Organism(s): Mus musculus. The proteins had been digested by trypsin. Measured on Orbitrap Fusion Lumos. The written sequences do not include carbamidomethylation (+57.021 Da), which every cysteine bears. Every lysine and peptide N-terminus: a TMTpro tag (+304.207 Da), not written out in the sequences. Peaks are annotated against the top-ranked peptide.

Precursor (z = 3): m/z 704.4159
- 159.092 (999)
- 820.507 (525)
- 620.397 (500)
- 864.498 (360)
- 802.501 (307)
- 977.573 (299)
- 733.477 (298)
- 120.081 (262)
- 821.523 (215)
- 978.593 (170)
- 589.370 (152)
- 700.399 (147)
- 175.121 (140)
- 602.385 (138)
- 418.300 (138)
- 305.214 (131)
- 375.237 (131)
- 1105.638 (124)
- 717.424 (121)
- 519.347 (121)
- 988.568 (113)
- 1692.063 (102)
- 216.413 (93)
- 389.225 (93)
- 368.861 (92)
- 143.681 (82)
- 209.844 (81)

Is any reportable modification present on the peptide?
No modification to report.

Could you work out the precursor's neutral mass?
The calculation (m/z − 1.00728) × 3 returns 2110.226 Da.

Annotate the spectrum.
y(1) = 175.121; y(3) = 375.237; y(5) = 589.370; y(6) = 717.424; y(7) = 864.498; y(8) = 977.573; y(9) = 1105.638; b(1) = 418.300; b(2) = 519.347; b(3) = 620.397; b(4) = 733.477; b(5) = 820.507; y(6)-NH3 = 700.399; b(3)-H2O = 602.385; b(5)-H2O = 802.501; b(6)-H2O = 988.568; imm. F = 120.081; imm. W = 159.092; cleaved tag = 305.214

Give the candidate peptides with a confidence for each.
{"LTTLSWQLFQTLSLR": "near certain"}